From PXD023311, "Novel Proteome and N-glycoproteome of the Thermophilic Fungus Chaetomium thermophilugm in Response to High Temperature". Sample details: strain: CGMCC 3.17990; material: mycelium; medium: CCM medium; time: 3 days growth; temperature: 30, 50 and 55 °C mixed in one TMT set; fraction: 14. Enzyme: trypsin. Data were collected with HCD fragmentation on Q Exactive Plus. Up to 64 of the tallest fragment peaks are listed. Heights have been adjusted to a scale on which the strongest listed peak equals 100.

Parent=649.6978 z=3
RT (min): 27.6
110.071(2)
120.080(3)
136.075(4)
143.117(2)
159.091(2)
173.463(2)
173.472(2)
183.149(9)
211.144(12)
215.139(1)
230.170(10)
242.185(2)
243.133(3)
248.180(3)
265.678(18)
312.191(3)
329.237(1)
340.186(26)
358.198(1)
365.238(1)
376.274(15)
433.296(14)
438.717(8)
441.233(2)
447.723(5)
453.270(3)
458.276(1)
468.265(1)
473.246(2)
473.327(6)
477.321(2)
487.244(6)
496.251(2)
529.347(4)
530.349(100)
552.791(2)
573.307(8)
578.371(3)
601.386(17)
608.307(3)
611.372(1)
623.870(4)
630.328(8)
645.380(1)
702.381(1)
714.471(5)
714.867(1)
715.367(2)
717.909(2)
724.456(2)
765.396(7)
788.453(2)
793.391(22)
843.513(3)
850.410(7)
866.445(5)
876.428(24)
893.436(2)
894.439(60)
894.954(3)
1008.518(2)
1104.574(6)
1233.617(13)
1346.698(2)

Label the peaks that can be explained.
m/z 136.075: immonium Y
m/z 183.149: int(PL-CO)
m/z 211.144: int(PL)
m/z 215.139: int(LE-CO)
m/z 230.170: cleaved tag
m/z 243.133: int(LE)
m/z 265.678: y_3++
m/z 312.191: int(TPL)
m/z 340.186: int(PLE)
m/z 376.274: y_1
m/z 433.296: y_2
m/z 441.233: int(TPLE)
m/z 453.270: int(PLEL)
m/z 458.276: b_2
m/z 530.349: y_3
m/z 573.307: b_3
m/z 601.386: y_4
m/z 630.328: b_4
m/z 714.471: y_5
m/z 765.396: a_5
m/z 793.391: b_5
m/z 843.513: y_6
m/z 866.445: a_6
m/z 876.428: b_6-H2O
m/z 894.439: b_6
m/z 1104.574: b_8
m/z 1233.617: b_9
m/z 1346.698: b_10

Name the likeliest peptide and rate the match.
[+229.1629]-DIDGYTPLELAPGK[+229.1629]
Match probability: 99%

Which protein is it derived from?
Putative proteasome regulatory protein (CTHT_0008900, G0S065, Chaetomium thermophilum), residues 208 to 221.

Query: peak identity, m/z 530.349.
The peak at m/z 530.349 is assigned to y_3, which represents the last 3 residues (PGK), charge 1+.

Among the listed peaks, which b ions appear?
b2, b3, b4, b5, b6, b8, b9 and b10.

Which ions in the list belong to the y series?
y1, y2, y3, y4, y5 and y6.